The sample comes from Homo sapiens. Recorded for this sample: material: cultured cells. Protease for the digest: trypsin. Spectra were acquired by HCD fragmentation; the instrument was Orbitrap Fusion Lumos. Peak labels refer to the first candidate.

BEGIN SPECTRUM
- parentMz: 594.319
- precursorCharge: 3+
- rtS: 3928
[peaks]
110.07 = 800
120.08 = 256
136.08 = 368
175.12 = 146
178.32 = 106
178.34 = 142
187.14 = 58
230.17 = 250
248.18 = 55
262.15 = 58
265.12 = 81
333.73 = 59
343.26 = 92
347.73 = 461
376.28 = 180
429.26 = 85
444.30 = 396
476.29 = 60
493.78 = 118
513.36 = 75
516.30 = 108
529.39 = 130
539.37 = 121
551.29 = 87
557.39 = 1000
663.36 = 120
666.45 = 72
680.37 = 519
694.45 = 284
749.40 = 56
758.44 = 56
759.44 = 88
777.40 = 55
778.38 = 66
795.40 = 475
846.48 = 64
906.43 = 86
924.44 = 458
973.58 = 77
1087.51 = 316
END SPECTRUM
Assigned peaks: immonium H at 110.07 | immonium F at 120.08 | immonium Y at 136.08 | y1+ at 175.12 | intact tag at 230.17 | y2+ at 262.15 | b1+ at 343.26 | b4++ at 347.73 | b5++ at 429.26 | b2+ at 444.30 | y4+ at 476.29 | b6++ at 493.78 | a3+ at 529.39 | b3-H2O+ at 539.37 | b7++ at 551.29 | b3+ at 557.39 | a4+ at 666.45 | y6+ at 680.37 | b4+ at 694.45 | y7-NH3+ at 778.38 | y7+ at 795.40 | y8-H2O+ at 906.43 | y8+ at 924.44 | y9+ at 1087.51
Best candidate: [TMT6plex]-LTIHYEN[Deamidated]GFTISR, 0.99
Calculated mass: 1779.9358 Da; Organism: Homo sapiens; Order not shown by the fragments: G8-F9, T10-I11